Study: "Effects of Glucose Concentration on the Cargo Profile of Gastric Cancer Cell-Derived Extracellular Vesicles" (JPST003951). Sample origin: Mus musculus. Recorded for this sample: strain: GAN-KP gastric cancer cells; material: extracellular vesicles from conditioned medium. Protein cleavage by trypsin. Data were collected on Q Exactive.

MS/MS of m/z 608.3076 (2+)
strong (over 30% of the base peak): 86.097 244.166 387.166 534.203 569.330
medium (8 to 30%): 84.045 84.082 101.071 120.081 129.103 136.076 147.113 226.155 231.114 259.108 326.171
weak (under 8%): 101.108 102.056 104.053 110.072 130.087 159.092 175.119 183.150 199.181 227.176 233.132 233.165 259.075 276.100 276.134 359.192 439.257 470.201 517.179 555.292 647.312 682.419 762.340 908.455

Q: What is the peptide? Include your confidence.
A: [-17.0265]-QFQM[+15.9949]IPLDPK [very high]

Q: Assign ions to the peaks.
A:
y1 +K	147.113
y2 +P	244.166
y3 +D	359.192
y5 +PL	569.330
y6 +I	682.419
b2 +[-17.0265]-QF	259.108
b3 +Q	387.166
b4 +M[+15.9949]	534.203
y1-H2O	129.103
y1-NH3	130.087
y2-H2O	226.155
b4-CH4SO	470.201
b4-NH3	517.179
b8-CH4SO	908.455
a1	84.045
a2	231.114
int. QM[+15.9949]	276.100
int. FQ	276.134
int. PLD	326.171
int. IPLD	439.257
imm K-NH3	84.082
imm L/I	86.097
imm Q	101.071
imm K	101.108
imm M	104.053
imm F	120.081

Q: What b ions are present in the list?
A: b2, b3 and b4.

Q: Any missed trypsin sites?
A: Zero missed sites.